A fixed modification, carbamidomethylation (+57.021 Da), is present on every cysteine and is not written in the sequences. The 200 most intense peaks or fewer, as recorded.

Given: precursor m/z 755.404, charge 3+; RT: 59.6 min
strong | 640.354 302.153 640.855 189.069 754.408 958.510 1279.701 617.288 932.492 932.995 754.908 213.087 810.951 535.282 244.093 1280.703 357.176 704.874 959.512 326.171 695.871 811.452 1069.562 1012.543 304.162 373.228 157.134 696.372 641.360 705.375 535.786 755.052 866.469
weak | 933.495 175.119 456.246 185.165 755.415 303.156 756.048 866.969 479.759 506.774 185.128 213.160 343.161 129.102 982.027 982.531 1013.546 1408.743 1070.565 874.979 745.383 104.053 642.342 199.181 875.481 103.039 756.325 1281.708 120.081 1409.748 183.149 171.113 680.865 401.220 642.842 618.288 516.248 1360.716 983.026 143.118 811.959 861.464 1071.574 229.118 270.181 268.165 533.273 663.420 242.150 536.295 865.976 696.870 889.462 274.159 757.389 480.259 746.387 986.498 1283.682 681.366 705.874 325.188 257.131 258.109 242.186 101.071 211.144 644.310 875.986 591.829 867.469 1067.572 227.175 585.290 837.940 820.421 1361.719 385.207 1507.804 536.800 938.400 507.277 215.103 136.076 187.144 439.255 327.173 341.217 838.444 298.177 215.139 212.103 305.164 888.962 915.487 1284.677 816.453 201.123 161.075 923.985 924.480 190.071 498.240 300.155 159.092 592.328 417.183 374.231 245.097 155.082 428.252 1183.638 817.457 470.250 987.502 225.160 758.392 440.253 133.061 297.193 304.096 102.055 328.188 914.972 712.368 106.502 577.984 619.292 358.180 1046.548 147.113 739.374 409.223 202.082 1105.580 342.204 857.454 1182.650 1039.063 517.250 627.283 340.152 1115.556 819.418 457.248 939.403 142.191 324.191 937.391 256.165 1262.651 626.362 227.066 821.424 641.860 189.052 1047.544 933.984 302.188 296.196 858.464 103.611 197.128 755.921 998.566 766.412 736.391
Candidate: MGLVDQLVEPLGPGLKPSEER [very strong]
Chemical formula: C99H166N26O32S
Monoisotopic mass: 2263.1882 Da
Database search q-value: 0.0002
Protein match: enoyl-CoA hydratase (HADHA, A0ABI7XMS2)
Residues: 215-235
Neutral mass: 2263.190 Da
Matched peaks: 101.071 [imm Q], 102.055 [imm E], 104.053 [imm M], 143.118 [internal-GL-CO], 155.082 [internal-GP], 161.075 [a2], 171.113 [internal-GL], 175.119 [y1], 183.149 [internal-PL-CO], 185.165 [internal-LV-CO], 189.069 [b2], 190.071 [b2 iso1], 201.123 [internal-VE-CO], 211.144 [internal-PL], 212.103 [internal-GPG], 213.160 [internal-LV], 215.103 [internal-VD], 229.118 [internal-VE], 242.150 [internal-QL], 242.186 [internal-LK], 244.093 [internal-DQ], 245.097 [internal-DQ iso1], 268.165 [internal-PLG], 270.181 [internal-GLV], 274.159 [a3], 302.153 [b3], 303.156 [b3 iso1], 304.162 [y2], 305.164 [y2 iso1], 324.191 [internal-LVE-H2O], 325.188 [internal-LGPG], 326.171 [internal-VEP], 327.173 [internal-VEP iso1], 328.188 [internal-LVD], 341.217 [internal-QLV], 342.204 [internal-LVE], 343.161 [internal-VDQ], 357.176 [internal-DQL], 358.180 [internal-DQL iso1], 373.228 [a4], 374.231 [a4 iso1], 385.207 [internal-GLVD], 401.220 [b4], 439.255 [internal-LVEP], 456.246 [internal-LVDQ], 457.248 [internal-LVDQ iso1], 498.240 [b5-H2O], 506.774 [y9^2+], 507.277 [y9^2+ iso1], 516.248 [b5], 517.250 [b5 iso1], 535.282 [y10^2+], 535.786 [y10^2+ iso1], 591.829 [y11^2+], 592.328 [y11^2+ iso1], 617.288 [y5], 618.288 [y5 iso1], 619.292 [y5 iso2], 627.283 [b6-NH3], 640.354 [y12^2+], 640.855 [y12^2+ iso1], 641.360 [y12^2+ iso2], 641.860 [y12^2+ iso3], 644.310 [b6], 695.871 [y13-H2O^2+], 696.372 [y13-H2O^2+ iso1], 696.870 [y13-H2O^2+ iso2], 704.874 [y13^2+], 705.375 [y13^2+ iso1], 705.874 [y13^2+ iso2], 739.374 [b7-H2O], 745.383 [y6], 746.387 [y6 iso1], 757.389 [b7], 758.392 [b7 iso1], 810.951 [y15^2+], 811.452 [y15^2+ iso1], 811.959 [y15^2+ iso2], 865.976 [y16-H2O^2+], 866.469 [y16-NH3^2+], 866.969 [y16-NH3^2+ iso1], 867.469 [y16-NH3^2+ iso2], 874.979 [y16^2+], 875.481 [y16^2+ iso1], 875.986 [y16^2+ iso2], 915.487 [y8], 923.985 [y17-NH3^2+], 924.480 [y17-NH3^2+ iso1], 932.492 [y17^2+], 932.995 [y17^2+ iso1], 933.495 [y17^2+ iso2], 982.027 [y18^2+], 982.531 [y18^2+ iso1], 983.026 [y18^2+ iso2], 1012.543 [y9], 1013.546 [y9 iso1], 1069.562 [y10], 1070.565 [y10 iso1], 1071.574 [y10 iso2], 1182.650 [y11], 1279.701 [y12], 1280.703 [y12 iso1], 1281.708 [y12 iso2], 1408.743 [y13], 1409.748 [y13 iso1], 1507.804 [y14]

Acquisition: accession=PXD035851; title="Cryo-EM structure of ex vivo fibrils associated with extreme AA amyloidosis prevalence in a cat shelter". The origin of the sample is Felis catus. enzyme=trypsin. Mass spectrometer: Q Exactive. Fragmentation method: HCD.